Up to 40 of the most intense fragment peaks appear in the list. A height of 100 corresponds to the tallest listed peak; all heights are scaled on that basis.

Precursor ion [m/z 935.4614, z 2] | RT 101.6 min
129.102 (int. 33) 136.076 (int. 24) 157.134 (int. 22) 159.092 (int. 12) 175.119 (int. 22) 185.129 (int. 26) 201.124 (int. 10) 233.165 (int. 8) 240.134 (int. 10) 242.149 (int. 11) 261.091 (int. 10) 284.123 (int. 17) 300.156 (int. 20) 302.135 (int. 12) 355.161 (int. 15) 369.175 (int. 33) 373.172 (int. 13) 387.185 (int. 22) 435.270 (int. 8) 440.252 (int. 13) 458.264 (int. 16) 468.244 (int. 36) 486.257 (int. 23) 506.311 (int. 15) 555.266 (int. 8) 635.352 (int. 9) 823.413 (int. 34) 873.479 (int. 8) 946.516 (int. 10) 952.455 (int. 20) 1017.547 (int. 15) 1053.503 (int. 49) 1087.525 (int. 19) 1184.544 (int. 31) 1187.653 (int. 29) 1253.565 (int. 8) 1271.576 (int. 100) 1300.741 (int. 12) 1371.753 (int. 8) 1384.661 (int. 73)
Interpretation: ALDSVISMTEGMEAFLR
Conf.: firm
Modified residues: none
Formula: C80H132N20O27S2
Share of listed intensity explained: 71%
Cleavages seen: 13 of 16
Taxon: Mus musculus
Peak labels:
1271.576	y11
1384.661	y12
1053.503	y9
468.244	b5-H2O
823.413	y7
369.175	b4-H2O
1184.544	y10
185.129	b2
486.257	b5
387.185	b4
175.119	y1
157.134	a2
300.156	b3
952.455	y8
284.123	DSV-H2O internal
458.264	a5
506.311	y4
302.135	DSV internal
261.091	ME internal
201.124	IS internal
635.352	y5
1253.565	y11-H2O
435.270	y3

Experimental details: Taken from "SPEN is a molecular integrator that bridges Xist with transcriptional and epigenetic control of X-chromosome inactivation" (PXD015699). Origin (species): Mus musculus. Sample conditions: material: nuclear extract; extract: GFP-trap immunoprecipitate. Proteins were digested with trypsin. Spectra from Q Exactive HF-X, fragmentation method HCD.